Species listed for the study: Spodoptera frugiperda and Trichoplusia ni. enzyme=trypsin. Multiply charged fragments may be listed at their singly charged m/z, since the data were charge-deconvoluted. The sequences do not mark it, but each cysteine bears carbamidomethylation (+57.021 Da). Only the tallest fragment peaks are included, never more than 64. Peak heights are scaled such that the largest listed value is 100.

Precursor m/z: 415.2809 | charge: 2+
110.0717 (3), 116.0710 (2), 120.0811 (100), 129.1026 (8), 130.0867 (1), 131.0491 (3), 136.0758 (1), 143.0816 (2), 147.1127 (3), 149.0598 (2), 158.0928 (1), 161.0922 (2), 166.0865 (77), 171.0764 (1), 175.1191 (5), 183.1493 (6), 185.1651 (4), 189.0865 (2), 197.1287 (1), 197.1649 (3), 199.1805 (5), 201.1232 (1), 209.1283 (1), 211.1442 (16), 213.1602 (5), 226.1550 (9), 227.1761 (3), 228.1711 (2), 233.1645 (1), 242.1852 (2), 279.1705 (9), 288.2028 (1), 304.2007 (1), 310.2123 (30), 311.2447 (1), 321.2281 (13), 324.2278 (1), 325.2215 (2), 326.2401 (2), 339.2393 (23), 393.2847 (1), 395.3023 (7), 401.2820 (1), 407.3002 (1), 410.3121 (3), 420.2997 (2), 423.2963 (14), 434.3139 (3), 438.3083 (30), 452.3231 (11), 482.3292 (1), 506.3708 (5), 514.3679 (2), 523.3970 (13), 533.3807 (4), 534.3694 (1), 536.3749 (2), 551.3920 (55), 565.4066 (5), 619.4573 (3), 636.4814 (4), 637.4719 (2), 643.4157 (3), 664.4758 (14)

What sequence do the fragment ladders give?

The neutral mass is 828.547 Da for the 2+ precursor at m/z 415.2809.

b ladder as read from the N-terminus, with a proton (1.007) as the base:
b2 226.1550: +225.1477 = a gap that fits K + P (order open)
b3 339.2393: +113.0843 = L/I
b4 438.3083: +99.0690 = V
b5 551.3920: +113.0837 = L/I
b6 664.4758: +113.0838 = L/I
From the last b ion to the whole peptide (MH+, less water): 147.07 = F

Putting the steps together: {225.1477}LVLLF. This is not a full sequence. I and L are not distinguished.

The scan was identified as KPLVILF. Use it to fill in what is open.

225.1477 Da is KP, whose residues add up to 225.148.
The whole peptide comes to 828.547 Da, against 828.547 measured.

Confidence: highly likely, 95%
Assigned peaks: 166.0865 [y1]; 279.1705 [y2]; 226.1550 [b2]; 339.2393 [b3]; 438.3083 [b4]; 551.3920 [b5]; 664.4758 [b6]; 209.1283 [b2-NH3]; 321.2281 [b3-H2O]; 420.2997 [b4-H2O]; 211.1442 [b4-NH3++]; 533.3807 [b5-H2O]; 534.3694 [b5-NH3]; 324.2278 [b6-NH3++]; 311.2447 [a3]; 410.3121 [a4]; 523.3970 [a5]; 636.4814 [a6]; 185.1651 [LV-CO internal]; 199.1805 [IL-CO internal]; 213.1602 [LV internal]; 227.1761 [IL internal]; 310.2123 [PLV internal]; 423.2963 [PLVI internal]; 120.0811 [Imm-F]